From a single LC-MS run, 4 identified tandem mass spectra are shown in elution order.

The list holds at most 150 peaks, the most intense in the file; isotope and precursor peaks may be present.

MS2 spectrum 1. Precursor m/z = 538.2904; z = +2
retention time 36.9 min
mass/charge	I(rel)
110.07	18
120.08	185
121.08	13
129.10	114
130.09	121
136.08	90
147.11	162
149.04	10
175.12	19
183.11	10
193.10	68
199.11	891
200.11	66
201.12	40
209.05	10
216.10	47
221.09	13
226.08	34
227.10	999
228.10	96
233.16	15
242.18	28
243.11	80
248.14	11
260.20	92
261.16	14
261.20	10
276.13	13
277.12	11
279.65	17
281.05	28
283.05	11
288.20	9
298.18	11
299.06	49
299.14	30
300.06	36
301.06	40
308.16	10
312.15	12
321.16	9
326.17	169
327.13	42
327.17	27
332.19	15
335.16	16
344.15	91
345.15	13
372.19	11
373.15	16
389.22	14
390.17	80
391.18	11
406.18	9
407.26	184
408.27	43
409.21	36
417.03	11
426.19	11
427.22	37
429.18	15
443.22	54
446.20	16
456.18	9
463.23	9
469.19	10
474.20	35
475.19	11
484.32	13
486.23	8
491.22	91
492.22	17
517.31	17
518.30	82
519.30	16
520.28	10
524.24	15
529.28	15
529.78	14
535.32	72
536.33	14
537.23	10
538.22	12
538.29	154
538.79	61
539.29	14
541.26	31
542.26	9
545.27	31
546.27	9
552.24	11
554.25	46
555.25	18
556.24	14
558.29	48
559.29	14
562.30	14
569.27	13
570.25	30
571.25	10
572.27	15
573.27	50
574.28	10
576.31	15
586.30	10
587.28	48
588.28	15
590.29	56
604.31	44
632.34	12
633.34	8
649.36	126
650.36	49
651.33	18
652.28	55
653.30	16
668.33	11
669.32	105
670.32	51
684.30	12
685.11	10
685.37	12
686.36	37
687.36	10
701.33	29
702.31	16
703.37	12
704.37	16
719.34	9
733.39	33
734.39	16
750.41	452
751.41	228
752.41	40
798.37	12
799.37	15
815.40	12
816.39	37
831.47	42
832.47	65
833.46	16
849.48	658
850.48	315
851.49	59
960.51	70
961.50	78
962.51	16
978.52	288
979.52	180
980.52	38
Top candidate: PEVTNQFLK
Probability correct: 99%
Share of listed intensity explained: 81% | Bond coverage: 8 of 8 | From protein: Ubiquitin carboxyl-terminal hydrolase isozyme L3 (UCHL3, P15374) | Precursor neutral mass: 1074.566 Da
Marked peaks: 120.08 immonium F | 121.08 immonium F iso1 | 129.10 y1-H2O | 130.09 y1-NH3 | 147.11 y1 | 183.11 VT-H2O internal | 199.11 a2 | 200.11 a2 iso1 | 201.12 VT internal | 216.10 TN internal | 227.10 b2 | 228.10 b2 iso1 | 233.16 FL-CO internal | 242.18 y2-H2O | 243.11 NQ internal | 248.14 QF-CO internal | 260.20 y2 | 261.16 FL internal | 261.20 y2 iso1 | 276.13 QF internal | 298.18 a3 | 326.17 b3 | 327.17 b3 iso1 | 344.15 TNQ internal | 345.15 TNQ internal iso1 | 389.22 QFL internal | 390.17 NQF internal | 391.18 NQF internal iso1 | 407.26 y3 | 408.27 y3 iso1 | 409.21 b4-H2O | 427.22 b4 | 443.22 VTNQ internal | 491.22 TNQF internal | 492.22 TNQF internal iso1 | 517.31 y4-H2O | 518.30 y4-NH3 | 519.30 y4-NH3 iso1 | 529.28 precursor-H2O++ | 529.78 precursor-H2O++ iso1 | 535.32 y4 | 538.29 precursor++ | 538.79 precursor++ iso1 | 539.29 precursor++ iso2 | 541.26 b5 | 542.26 b5 iso1 | 632.34 y5-NH3 | 633.34 y5-NH3 iso1 | 649.36 y5 | 650.36 y5 iso1 | 652.28 b6-NH3 | 669.32 b6 | 670.32 b6 iso1 | 733.39 y6-NH3 | 750.41 y6 | 751.41 y6 iso1 | 752.41 y6 iso2 | 798.37 b7-H2O | 816.39 b7 | 831.47 y7-H2O | 849.48 y7 | 850.48 y7 iso1 | 851.49 y7 iso2 | 960.51 y8-H2O | 961.50 y8-NH3 | 962.51 y8-NH3 iso1 | 978.52 y8 | 979.52 y8 iso1 | 980.52 y8 iso2

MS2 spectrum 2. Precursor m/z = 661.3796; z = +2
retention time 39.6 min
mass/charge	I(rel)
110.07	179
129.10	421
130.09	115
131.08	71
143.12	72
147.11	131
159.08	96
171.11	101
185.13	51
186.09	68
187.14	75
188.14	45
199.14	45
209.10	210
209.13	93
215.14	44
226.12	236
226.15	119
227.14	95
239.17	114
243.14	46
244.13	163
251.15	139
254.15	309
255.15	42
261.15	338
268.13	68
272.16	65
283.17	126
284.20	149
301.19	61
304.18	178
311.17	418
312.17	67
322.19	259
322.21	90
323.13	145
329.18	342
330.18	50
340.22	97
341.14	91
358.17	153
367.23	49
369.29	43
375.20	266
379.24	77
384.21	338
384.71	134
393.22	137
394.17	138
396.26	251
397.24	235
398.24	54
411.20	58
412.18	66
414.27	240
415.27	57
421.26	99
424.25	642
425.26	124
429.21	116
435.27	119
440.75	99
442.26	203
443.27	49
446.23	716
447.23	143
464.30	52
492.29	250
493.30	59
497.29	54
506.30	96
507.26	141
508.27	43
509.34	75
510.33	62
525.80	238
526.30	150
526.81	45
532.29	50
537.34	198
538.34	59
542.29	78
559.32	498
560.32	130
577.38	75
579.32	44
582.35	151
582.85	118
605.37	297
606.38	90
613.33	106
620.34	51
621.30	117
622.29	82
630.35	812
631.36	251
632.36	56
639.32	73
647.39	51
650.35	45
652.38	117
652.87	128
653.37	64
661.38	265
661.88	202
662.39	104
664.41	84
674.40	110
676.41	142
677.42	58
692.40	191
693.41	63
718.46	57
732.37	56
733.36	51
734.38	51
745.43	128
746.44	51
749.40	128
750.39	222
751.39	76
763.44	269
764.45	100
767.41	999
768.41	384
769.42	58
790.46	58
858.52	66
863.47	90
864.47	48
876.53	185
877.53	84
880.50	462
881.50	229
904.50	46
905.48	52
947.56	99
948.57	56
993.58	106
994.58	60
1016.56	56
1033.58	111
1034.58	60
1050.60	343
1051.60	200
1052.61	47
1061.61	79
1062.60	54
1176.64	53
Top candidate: GTIGLIHAIANNK
Probability correct: 99%
Share of listed intensity explained: 77% | Bond coverage: 11 of 12 | From protein: Ubiquitin carboxyl-terminal hydrolase isozyme L3 (UCHL3, P15374) | Precursor neutral mass: 1320.745 Da
Marked peaks: 110.07 immonium H | 129.10 y1-H2O | 130.09 y1-NH3 | 131.08 a2 | 143.12 IG-CO internal | 147.11 y1 | 159.08 b2 | 171.11 IG internal | 185.13 AI internal | 186.09 AN internal | 187.14 TI-CO internal | 209.10 HA internal | 215.14 TI internal | 243.14 y2-H2O | 244.13 y2-NH3 | 251.15 IH internal | 254.15 b3-H2O | 255.15 b3-H2O iso1 | 261.15 y2 | 272.16 b3 | 284.20 IGL internal | 301.19 a4 | 311.17 b4-H2O | 312.17 b4-H2O iso1 | 322.19 IHA internal | 329.18 b4 | 330.18 b4 iso1 | 358.17 y3-NH3 | 375.20 y3 | 384.21 y7++ | 384.71 y7++ iso1 | 393.22 HAIA internal | 414.27 a5 | 415.27 a5 iso1 | 421.26 GLIH internal | 424.25 b5-H2O | 425.26 b5-H2O iso1 | 429.21 y4-NH3 | 435.27 LIHA internal | 440.75 y8++ | 442.26 b5 | 443.27 b5 iso1 | 446.23 y4 | 447.23 y4 iso1 | 497.29 y9++ | 525.80 y10++ | 526.30 y10++ iso1 | 526.81 y10++ iso2 | 537.34 b6-H2O | 538.34 b6-H2O iso1 | 542.29 y5-NH3 | 559.32 y5 | 560.32 y5 iso1 | 579.32 b12-H2O++ | 582.35 y11++ | 582.85 y11++ iso1 | 613.33 y6-NH3 | 630.35 y6 | 631.36 y6 iso1 | 632.36 y6 iso2 | 652.38 precursor-H2O++ | 652.87 precursor-H2O++ iso1 | 653.37 precursor-H2O++ iso2 | 661.38 precursor++ | 661.88 precursor++ iso1 | 662.39 precursor++ iso2 | 664.41 a7 | 674.40 b7-H2O | 692.40 b7 | 693.41 b7 iso1 | 745.43 b8-H2O | 746.44 b8-H2O iso1 | 750.39 y7-NH3 | 751.39 y7-NH3 iso1 | 763.44 b8 | 764.45 b8 iso1 | 767.41 y7 | 768.41 y7 iso1 | 769.42 y7 iso2 | 858.52 b9-H2O | 863.47 y8-NH3 | 864.47 y8-NH3 iso1 | 876.53 b9 | 877.53 b9 iso1 | 880.50 y8 | 881.50 y8 iso1 | 947.56 b10 | 948.57 b10 iso1 | 993.58 y9 | 994.58 y9 iso1 | 1033.58 y10-NH3 | 1034.58 y10-NH3 iso1 | 1050.60 y10 | 1051.60 y10 iso1 | 1052.61 y10 iso2 | 1061.61 b11 | 1062.60 b11 iso1

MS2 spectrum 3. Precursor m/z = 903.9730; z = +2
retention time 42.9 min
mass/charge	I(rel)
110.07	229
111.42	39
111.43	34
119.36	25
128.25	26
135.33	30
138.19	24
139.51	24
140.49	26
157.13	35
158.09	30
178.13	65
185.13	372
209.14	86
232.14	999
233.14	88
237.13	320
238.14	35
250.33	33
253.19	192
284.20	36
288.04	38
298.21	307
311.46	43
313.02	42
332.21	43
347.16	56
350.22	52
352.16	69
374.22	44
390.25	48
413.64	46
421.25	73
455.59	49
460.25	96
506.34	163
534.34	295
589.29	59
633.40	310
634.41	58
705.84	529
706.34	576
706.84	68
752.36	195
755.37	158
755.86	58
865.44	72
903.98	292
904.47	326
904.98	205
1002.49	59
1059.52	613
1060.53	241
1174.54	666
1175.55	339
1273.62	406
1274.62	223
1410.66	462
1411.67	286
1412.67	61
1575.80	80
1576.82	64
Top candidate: IALVHVDGHLYELDGR
Probability correct: 99%
Share of listed intensity explained: 83% | Bond coverage: 13 of 15 | From protein: Ubiquitin carboxyl-terminal hydrolase isozyme L3 (UCHL3, P15374) | Precursor neutral mass: 1805.931 Da
Marked peaks: 110.07 immonium H | 157.13 a2 | 158.09 y1-NH3 | 185.13 b2 | 209.14 VH-CO internal | 232.14 y2 | 233.14 y2 iso1 | 237.13 VH internal | 238.14 VH internal iso1 | 284.20 ALV internal | 298.21 b3 | 347.16 y3 | 350.22 LVH internal | 352.16 HVD internal | 421.25 ALVH internal | 460.25 y4 | 506.34 a5 | 534.34 b5 | 589.29 y5 | 633.40 b6 | 634.41 b6 iso1 | 705.84 y12++ | 706.34 y12++ iso1 | 706.84 y12++ iso2 | 752.36 y6 | 755.37 y13++ | 865.44 y7 | 1002.49 y8 | 1059.52 y9 | 1060.53 y9 iso1 | 1174.54 y10 | 1175.55 y10 iso1 | 1273.62 y11 | 1274.62 y11 iso1 | 1410.66 y12 | 1411.67 y12 iso1 | 1412.67 y12 iso2 | 1575.80 b14 | 1576.82 b14 iso1

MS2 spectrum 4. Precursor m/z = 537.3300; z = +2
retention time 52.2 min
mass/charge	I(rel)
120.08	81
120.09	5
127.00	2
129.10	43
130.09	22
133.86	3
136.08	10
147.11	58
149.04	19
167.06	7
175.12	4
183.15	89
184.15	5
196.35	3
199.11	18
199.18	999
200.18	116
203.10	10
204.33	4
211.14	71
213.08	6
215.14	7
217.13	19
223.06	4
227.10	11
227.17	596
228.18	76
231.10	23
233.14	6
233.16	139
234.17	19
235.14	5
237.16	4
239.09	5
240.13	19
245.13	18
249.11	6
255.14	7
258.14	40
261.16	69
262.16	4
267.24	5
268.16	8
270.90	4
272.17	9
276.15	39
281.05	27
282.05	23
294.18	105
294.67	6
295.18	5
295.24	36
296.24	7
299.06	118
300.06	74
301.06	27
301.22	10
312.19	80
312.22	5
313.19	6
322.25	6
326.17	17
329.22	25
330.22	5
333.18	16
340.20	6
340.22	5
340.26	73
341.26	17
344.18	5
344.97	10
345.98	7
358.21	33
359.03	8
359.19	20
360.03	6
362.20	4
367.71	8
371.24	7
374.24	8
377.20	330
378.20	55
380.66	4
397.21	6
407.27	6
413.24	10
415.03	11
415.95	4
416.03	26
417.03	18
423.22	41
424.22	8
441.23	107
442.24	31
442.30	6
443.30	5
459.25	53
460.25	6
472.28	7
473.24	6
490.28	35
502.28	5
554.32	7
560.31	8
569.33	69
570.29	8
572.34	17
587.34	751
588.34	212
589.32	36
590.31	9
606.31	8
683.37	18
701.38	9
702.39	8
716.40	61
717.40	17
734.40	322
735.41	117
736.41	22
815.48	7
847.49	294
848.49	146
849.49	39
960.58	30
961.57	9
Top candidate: LLLFPITEK
Probability correct: 99%
Share of listed intensity explained: 83% | Bond coverage: 7 of 8 | From protein: Ubiquitin carboxyl-terminal hydrolase isozyme L3 (UCHL3, P15374) | Precursor neutral mass: 1072.645 Da
Marked peaks: 120.08 immonium F | 129.10 y1-H2O | 130.09 y1-NH3 | 147.11 y1 | 183.15 PI-CO internal | 184.15 PI-CO internal iso1 | 199.18 a2 | 200.18 a2 iso1 | 203.10 TE-CO internal | 211.14 PI internal | 213.08 TE-H2O internal | 215.14 IT internal | 217.13 FP-CO internal | 227.17 b2 | 228.18 b2 iso1 | 231.10 TE internal | 233.16 LF-CO internal | 234.17 LF-CO internal iso1 | 245.13 FP internal | 258.14 y2-H2O | 261.16 LF internal | 262.16 LF internal iso1 | 276.15 y2 | 312.19 PIT internal | 313.19 PIT internal iso1 | 322.25 b3-H2O | 326.17 ITE-H2O internal | 340.26 b3 | 341.26 b3 iso1 | 344.18 ITE internal | 358.21 LFP internal | 359.19 y3-H2O | 367.71 y6++ | 374.24 LLF internal | 377.20 y3 | 378.20 y3 iso1 | 441.23 PITE internal | 442.24 PITE internal iso1 | 490.28 y4 | 569.33 y5-H2O | 587.34 y5 | 588.34 y5 iso1 | 716.40 y6-H2O | 717.40 y6-H2O iso1 | 734.40 y6 | 735.41 y6 iso1 | 736.41 y6 iso2 | 847.49 y7 | 848.49 y7 iso1 | 849.49 y7 iso2

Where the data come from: Taxon: Homo sapiens. Fragmentation was done with HCD.